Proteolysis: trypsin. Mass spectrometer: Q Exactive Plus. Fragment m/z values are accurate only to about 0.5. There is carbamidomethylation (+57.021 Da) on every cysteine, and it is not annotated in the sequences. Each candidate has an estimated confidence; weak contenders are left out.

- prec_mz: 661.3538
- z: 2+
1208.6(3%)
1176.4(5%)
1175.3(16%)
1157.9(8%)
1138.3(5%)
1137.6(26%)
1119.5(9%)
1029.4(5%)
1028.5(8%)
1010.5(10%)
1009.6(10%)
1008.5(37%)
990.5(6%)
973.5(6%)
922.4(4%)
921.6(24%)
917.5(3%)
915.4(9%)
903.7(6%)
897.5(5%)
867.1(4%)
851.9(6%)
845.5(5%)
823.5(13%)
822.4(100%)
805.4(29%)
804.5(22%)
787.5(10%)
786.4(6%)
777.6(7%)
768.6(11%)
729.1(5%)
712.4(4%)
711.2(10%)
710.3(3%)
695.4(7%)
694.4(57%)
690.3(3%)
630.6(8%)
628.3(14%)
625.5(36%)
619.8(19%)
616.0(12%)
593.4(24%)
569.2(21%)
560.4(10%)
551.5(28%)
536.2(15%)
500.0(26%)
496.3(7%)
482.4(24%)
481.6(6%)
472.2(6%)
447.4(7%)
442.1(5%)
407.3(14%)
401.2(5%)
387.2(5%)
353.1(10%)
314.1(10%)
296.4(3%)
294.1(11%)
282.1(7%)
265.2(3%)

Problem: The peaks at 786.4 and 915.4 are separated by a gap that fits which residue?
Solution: With a residue mass of 129.0, glutamate (E) matches the gap of 129.0.

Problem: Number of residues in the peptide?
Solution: Residue count: 12.

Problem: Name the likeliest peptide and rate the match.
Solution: LAESVQTGEIFK (near certain)

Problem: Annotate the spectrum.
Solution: 294.1: y(2); 314.1: b(3); 401.2: b(4); 407.3: y(3); 472.2: a(5); 482.4: b(5)-H2O; 536.2: y(4); 560.4: y(10)-H2O^2+; 569.2: y(10)^2+; 593.4: y(5); 628.3: b(6); 694.4: y(6); 695.4: y(6) isotope; 786.4: b(8); 804.5: y(7)-H2O; 805.4: y(7)-NH3; 822.4: y(7); 823.5: y(7) isotope; 897.5: b(9)-H2O; 915.4: b(9); 921.6: y(8); 990.5: y(9)-H2O; 1008.5: y(9); 1009.6: y(9) isotope; 1010.5: b(10)-H2O; 1028.5: b(10); 1029.4: b(10) isotope; 1119.5: y(10)-H2O; 1137.6: y(10); 1208.6: y(11)

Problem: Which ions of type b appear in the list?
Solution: b3, b4, b6, b8, b9 and b10.

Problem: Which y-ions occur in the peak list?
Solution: y2, y3, y4, y5, y6, y7, y8, y9, y10 and y11.

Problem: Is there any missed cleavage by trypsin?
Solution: Missed sites: 0.